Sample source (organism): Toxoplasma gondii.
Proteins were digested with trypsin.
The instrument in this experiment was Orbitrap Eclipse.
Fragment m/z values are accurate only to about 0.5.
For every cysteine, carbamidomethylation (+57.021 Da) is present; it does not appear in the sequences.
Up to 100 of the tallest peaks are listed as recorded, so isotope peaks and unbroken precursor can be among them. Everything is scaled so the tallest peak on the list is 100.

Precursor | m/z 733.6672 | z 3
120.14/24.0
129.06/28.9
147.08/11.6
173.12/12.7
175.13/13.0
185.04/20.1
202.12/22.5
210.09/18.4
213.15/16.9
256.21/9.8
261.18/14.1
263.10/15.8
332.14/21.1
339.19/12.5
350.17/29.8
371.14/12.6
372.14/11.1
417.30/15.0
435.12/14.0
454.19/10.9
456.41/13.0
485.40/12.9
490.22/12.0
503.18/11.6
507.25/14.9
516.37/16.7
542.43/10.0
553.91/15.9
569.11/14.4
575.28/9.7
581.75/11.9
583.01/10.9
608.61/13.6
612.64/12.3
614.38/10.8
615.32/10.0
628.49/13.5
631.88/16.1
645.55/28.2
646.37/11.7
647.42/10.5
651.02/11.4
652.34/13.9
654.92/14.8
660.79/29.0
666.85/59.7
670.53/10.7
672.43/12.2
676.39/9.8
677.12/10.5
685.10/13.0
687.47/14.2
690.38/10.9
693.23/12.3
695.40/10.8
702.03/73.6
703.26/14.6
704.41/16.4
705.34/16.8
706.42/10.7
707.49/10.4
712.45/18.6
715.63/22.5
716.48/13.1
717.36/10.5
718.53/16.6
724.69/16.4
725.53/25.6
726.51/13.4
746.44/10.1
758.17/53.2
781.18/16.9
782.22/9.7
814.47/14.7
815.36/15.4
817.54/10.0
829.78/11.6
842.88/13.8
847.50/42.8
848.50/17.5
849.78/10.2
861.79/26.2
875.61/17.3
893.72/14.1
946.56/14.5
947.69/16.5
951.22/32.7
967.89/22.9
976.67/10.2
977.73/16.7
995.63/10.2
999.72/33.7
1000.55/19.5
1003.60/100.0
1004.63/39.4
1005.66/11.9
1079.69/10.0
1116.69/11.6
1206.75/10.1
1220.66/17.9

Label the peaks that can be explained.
[(120.14, "immonium F"), (147.08, "y(1)"), (202.12, "b(2)"), (417.30, "y(3)"), (490.22, "b(9)++"), (516.37, "y(4)"), (612.64, "b(11)++"), (645.55, "y(5)"), (646.37, "y(5) isotope"), (666.85, "y(17)+++"), (746.44, "y(6)"), (758.17, "y(12)++"), (814.47, "y(13)++ or b(8)-H2O"), (875.61, "y(7)"), (893.72, "y(15)++"), (951.22, "y(16)++"), (976.67, "y(8)"), (999.72, "y(17)++"), (1220.66, "y(10)")]

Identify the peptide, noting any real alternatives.
SNPDSAIFM[+15.9949]EDTETEVNRK - 99%

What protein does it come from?
tyrosine--tRNA ligase (TGME49_251880, S8GAB5), residues 418 to 436.

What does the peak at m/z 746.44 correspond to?
m/z 746.44 is identified as y(6), representing the last 6 residues (TEVNRK), charge 1+.

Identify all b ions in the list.
b2, b9 and b11.

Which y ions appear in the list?
y1, y3, y4, y5, y6, y7, y8, y10, y12, y15, y16 and y17.